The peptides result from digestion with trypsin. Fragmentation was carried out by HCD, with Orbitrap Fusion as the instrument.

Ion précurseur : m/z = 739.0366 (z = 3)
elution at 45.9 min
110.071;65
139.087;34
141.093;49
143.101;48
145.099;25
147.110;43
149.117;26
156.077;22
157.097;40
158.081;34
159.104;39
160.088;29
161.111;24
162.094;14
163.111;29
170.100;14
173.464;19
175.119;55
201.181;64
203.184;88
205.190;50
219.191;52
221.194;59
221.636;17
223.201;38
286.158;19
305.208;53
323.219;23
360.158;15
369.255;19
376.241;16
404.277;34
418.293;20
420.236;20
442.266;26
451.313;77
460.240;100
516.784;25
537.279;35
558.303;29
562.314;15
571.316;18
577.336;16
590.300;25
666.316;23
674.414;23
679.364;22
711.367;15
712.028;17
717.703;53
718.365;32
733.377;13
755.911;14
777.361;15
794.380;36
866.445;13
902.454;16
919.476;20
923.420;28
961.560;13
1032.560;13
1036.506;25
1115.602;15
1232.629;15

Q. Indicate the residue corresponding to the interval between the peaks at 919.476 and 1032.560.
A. The gap comes to 113.084. The residue that fits is leucine or isoleucine (L/I), residue mass 113.084.

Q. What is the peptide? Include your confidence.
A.
1. (+304.21)-DRVEDLM(+15.99)LEQESQFR	99%

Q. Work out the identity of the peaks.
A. [(175.119, "y1"), (420.236, "b1"), (460.240, "b5++"), (516.784, "b6++"), (537.279, "y4"), (590.300, "b7++"), (666.316, "y5"), (711.367, "b9++"), (717.703, "precursor-CH4SO+++"), (777.361, "y6-NH3"), (794.380, "y6"), (902.454, "b5-NH3"), (919.476, "b5"), (923.420, "y7"), (1032.560, "b6"), (1036.506, "y8"), (1115.602, "b7-CH4SO"), (1232.629, "y10-CH4SO")]